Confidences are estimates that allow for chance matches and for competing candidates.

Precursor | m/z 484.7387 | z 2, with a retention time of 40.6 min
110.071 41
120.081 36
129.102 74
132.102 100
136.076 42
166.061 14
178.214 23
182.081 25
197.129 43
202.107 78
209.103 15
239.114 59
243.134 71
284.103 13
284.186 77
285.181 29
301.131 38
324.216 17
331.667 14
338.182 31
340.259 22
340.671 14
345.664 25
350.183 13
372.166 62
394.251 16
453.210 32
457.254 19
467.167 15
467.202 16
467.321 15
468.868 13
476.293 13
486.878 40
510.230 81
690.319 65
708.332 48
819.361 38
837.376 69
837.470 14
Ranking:
1. THVDGPTEI - 0.99
Mods: none; Molecular formula: C41H65N11O16; Explained intensity: 45%; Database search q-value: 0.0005; Taxon: Homo sapiens; Measured neutral mass: 967.463 Da
Peak annotations:
132.102,y1
510.230,b5
243.134,y2-18
837.376,b8
690.319,b7-18
239.114,b2
708.332,b7
110.071,immonium H
819.361,b8-18
453.210,b4
338.182,b3
345.664,b7-18^2+

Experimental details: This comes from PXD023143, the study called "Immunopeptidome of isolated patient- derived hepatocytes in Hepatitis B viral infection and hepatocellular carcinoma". This sample is of Homo sapiens origin. The sample: extract: HLA-I bound peptides (immunoprecipitation). There was no protease digestion in this experiment. Acquired on Orbitrap Fusion Lumos with HCD.